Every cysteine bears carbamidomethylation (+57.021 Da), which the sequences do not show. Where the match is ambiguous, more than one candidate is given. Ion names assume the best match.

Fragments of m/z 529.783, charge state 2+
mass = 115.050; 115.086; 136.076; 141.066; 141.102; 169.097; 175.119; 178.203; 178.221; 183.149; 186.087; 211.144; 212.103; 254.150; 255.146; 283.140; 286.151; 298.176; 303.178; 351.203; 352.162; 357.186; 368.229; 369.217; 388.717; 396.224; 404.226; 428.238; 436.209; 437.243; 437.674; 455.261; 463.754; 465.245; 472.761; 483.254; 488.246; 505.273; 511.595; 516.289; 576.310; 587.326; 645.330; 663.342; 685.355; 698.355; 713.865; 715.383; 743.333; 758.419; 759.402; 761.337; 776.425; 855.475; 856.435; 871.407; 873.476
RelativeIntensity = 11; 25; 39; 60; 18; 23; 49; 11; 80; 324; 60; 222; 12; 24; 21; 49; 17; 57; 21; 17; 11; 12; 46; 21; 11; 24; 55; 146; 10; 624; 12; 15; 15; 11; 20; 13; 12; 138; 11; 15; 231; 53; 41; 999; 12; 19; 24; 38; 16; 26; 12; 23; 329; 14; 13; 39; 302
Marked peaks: [(175.119, "y1 +R"), (303.178, "y2 +Q"), (404.226, "y3 +T"), (505.273, "y4 +T"), (576.310, "y5 +A"), (663.342, "y6 +S"), (776.425, "y7 +L"), (388.717, "y7++"), (873.476, "y8 +P"), (437.243, "y8++"), (472.761, "y9++ +A"), (115.050, "b2 +GG"), (186.087, "b3 +A"), (283.140, "b4 +P"), (396.224, "b5 +L"), (483.254, "b6 +S"), (286.151, "y2-NH3"), (488.246, "y4-NH3"), (645.330, "y6-H2O"), (758.419, "y7-H2O"), (759.402, "y7-NH3"), (855.475, "y8-H2O"), (428.238, "y8-H2O++"), (463.754, "y9-H2O++"), (465.245, "b6-H2O"), (255.146, "a4"), (368.229, "a5"), (455.261, "a6"), (141.102, "int AP-CO"), (169.097, "int AP"), (183.149, "int PL-CO"), (211.144, "int PL"), (298.176, "int PLS")]
First choice: GGAPLSATTQR (0.99)
Modifications: none | Formula: C43H75N15O16 | Matched intensity: 87% | Taxon: Homo sapiens | Neutral mass: 1057.551 Da

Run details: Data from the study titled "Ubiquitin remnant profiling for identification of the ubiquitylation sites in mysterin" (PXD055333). Species of origin: Homo sapiens. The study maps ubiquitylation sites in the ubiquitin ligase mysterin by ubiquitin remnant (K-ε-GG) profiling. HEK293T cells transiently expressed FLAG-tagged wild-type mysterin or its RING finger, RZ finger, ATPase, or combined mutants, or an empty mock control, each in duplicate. Sample details: strain: HEK293T; material: cells; genotype: mysterin wild type overexpression; extract: K-ε-GG ubiquitin remnant peptide enrichment. The digest was prepared with trypsin. Spectra were acquired by HCD fragmentation; the instrument was Orbitrap Fusion Lumos.